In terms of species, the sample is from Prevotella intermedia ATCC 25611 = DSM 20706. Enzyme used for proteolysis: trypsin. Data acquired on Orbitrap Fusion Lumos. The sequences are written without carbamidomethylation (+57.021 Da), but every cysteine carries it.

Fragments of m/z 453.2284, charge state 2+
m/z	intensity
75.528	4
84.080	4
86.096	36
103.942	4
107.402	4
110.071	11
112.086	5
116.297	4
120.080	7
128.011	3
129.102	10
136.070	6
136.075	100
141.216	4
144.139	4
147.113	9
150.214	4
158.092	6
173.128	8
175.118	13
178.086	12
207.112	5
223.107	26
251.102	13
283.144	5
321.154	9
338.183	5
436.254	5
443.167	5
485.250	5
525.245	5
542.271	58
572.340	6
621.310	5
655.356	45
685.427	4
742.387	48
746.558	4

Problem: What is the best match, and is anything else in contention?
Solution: YSLGFYR
P(correct): 0.99

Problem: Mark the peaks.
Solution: Imm-L/I = 86.096 | Imm-R-NH3 = 112.086 | Imm-F = 120.080 | Imm-Y = 136.075 | y1-NH3 = 158.092 | y1 = 175.118 | a2 = 223.107 | b2 = 251.102 | y2-NH3 = 321.154 | y2 = 338.183 | y3 = 485.250 | y4-NH3 = 525.245 | y4 = 542.271 | y5 = 655.356 | y6 = 742.387

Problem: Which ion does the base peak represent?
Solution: The peak at m/z 136.075 comes from Imm-Y, that is, the immonium ion of tyrosine.

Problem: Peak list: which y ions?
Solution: y1, y2, y3, y4, y5 and y6.